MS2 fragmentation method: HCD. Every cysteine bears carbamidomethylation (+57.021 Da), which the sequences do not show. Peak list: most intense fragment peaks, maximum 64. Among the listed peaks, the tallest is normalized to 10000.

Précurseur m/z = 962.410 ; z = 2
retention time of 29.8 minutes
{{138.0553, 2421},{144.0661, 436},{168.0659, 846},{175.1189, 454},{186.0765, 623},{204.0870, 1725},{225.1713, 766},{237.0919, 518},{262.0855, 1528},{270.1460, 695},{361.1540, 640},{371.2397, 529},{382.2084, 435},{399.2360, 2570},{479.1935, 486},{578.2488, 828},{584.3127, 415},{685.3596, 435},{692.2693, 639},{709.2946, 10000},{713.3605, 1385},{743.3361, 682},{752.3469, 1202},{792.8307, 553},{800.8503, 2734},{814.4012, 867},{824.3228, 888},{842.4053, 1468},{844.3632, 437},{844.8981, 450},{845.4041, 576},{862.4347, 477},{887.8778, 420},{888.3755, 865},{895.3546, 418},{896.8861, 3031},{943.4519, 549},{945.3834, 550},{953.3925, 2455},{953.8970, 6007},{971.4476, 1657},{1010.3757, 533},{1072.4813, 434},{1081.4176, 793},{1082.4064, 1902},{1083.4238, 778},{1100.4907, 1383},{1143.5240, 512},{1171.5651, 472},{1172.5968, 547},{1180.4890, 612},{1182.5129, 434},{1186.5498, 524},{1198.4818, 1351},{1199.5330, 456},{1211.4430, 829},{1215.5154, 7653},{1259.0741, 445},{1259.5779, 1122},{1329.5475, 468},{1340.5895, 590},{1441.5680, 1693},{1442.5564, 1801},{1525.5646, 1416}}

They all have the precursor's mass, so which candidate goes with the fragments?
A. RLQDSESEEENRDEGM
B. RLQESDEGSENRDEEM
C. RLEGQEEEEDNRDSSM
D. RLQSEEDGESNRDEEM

Best fit: C

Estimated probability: 99%
Identified fragments: {"y6+": 709.29, "b10+": 1215.52, "precursor-NH3++": 953.90, "b13++": 800.85, "b3+": 399.24, "precursor-H2O++": 953.39, "y9+": 1082.41, "b8+": 971.45, "b7+": 842.41, "y13+": 1525.56, "b6+": 713.36, "b9+": 1100.49, "b10-NH3+": 1198.48, "y7+": 824.32, "b15++ iso1": 888.38, "y10+": 1211.44, "b12++": 743.34, "y6-NH3+": 692.27, "a8+": 943.45, "a3+": 371.24, "y2+": 237.09, "b11+": 1329.55, "b14++": 844.36, "b3-NH3+": 382.21, "a6+": 685.36, "b15++": 887.88, "b5+": 584.31}